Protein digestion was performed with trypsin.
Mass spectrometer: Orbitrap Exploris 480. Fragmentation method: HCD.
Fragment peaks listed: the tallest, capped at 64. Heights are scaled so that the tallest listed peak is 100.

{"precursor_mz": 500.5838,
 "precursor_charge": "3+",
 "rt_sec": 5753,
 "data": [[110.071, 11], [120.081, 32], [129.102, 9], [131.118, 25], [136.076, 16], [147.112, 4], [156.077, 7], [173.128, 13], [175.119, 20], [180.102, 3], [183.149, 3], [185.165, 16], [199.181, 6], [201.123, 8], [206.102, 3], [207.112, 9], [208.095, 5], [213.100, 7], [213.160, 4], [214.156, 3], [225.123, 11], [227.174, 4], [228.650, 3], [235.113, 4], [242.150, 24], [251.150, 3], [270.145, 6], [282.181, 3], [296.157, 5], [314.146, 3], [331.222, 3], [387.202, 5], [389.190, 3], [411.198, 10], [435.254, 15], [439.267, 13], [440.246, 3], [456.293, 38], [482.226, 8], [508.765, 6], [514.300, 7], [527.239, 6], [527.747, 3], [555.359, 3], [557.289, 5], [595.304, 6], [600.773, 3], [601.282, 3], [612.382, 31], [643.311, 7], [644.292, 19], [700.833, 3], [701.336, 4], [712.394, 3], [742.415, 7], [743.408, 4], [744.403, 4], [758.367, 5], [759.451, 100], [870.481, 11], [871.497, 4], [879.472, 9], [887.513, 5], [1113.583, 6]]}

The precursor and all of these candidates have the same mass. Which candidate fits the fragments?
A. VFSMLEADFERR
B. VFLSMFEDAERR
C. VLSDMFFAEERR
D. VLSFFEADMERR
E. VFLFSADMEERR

Option D, VLSFFEADMERR. Matched b and y ions per candidate: 3 for A, 4 for B, 6 for C, 9 for D and 3 for E.

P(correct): 0.99
What each peak is: imm. F 120.081; y_1 175.119; y_10++ 644.292; a_2 185.165; y_8++ 527.239; y_4++ 296.157; y_11++ isotope 701.336; b_2 213.160; y_9++ 600.773; y_11++ 700.833; y_2 331.222; y_6++ 389.190; b_3-H2O 282.181
Likely interfering peptide: IQFGVPLAR/2 at m/z 500.80, with b_2 242.150; y_4 456.293; y_5 555.359; y_6 612.382; y_7 759.451; y_8 887.513